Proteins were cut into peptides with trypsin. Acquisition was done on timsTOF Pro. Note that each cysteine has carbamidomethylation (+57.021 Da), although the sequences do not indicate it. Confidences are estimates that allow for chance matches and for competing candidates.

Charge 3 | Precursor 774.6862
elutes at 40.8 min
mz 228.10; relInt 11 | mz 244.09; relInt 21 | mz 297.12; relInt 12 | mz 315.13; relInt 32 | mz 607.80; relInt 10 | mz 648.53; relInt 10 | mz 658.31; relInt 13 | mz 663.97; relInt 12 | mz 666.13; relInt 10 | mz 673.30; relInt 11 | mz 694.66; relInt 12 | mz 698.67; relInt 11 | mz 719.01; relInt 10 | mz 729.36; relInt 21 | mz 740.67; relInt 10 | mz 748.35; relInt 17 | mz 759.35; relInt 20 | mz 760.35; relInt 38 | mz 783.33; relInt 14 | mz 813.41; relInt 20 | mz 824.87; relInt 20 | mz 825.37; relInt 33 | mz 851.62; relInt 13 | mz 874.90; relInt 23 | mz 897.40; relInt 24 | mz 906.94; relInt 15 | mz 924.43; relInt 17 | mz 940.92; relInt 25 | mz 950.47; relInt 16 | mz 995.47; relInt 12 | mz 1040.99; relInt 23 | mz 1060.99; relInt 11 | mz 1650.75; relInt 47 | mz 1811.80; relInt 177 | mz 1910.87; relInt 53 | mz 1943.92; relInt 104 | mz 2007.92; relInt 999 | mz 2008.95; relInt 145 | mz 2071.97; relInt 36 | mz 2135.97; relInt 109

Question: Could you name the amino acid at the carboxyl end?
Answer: K (lysine).

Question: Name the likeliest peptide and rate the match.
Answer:
  DAGAPVYMYEFQHRPEM[Oxidation]HK [99%]

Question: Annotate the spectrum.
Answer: 244.09: b3 | 297.12: b4-H2O | 315.13: b4 | 759.35: y11²⁺ | 813.41: y6 | 824.87: y12²⁺ | 825.37: y12²⁺+i | 897.40: y13-H2O²⁺ | 950.47: y7 | 995.47: y15-H2O²⁺ | 1811.80: y13 | 1910.87: y14 | 1943.92: y15-CH4SO | 2007.92: y15 | 2071.97: y17-CH4SO | 2135.97: y17

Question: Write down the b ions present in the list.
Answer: b3 and b4.

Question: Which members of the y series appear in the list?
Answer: y6, y7, y11, y12, y13, y14, y15 and y17.